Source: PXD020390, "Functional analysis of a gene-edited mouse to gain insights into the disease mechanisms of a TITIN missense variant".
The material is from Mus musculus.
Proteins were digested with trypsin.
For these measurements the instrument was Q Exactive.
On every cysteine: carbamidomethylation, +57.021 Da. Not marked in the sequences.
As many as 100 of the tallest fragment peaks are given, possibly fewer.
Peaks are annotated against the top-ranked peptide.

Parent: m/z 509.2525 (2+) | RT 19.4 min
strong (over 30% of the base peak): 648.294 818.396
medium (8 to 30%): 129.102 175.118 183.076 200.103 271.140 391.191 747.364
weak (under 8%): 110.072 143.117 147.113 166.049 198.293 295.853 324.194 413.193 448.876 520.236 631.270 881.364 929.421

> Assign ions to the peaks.
y1 (175.118), b2-17 (183.076), b2 (200.103), b3 (271.140), y3 (391.191), y4 (520.236), y5-17 (631.270), y5 (648.294), y6 (747.364), y7 (818.396)

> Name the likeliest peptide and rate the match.
  AQAVQESER 0.99

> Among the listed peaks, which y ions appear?
y1, y3, y4, y5, y6 and y7.

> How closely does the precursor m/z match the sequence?
Referenced to the computed m/z of 509.2516, the error is +1.7 ppm.